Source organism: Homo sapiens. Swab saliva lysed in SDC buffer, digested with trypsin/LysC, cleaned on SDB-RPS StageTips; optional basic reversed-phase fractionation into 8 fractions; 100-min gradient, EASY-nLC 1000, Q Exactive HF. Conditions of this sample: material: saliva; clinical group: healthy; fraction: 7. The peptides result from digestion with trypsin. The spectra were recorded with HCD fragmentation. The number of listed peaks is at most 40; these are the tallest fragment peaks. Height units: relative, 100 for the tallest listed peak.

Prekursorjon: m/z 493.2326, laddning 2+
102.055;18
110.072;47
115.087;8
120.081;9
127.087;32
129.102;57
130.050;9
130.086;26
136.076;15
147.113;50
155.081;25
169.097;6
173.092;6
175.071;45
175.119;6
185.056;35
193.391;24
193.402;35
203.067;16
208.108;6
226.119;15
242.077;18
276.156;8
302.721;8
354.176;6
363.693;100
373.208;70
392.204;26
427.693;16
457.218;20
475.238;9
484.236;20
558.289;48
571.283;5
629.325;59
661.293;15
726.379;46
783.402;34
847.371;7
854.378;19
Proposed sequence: DSGPAGQPEK
Confidence: near certain
Theoretical neutral mass: 984.4512 Da
Precursor error: -0.6 ppm
Share of listed intensity explained: 72%
Bonds covered: 7 of 9
Protein match: Uncharacterized protein C6orf132 (C6orf132, Q5T0Z8)
Neutral mass: 984.451 Da
Peak assignments:
  363.69 y7++
  373.21 y3
  629.33 y6
  129.10 y1-H2O
  147.11 y1
  558.29 y5
  726.38 y7
  175.07 a2
  185.06 b2-H2O
  783.40 y8
  127.09 int GP-CO
  392.20 y8++
  130.09 y1-NH3
  155.08 int GP
  242.08 b3-H2O
  102.06 imm E
  203.07 b2
  226.12 int QP
  276.16 y2
  169.10 int PA
  354.18 int PAGQ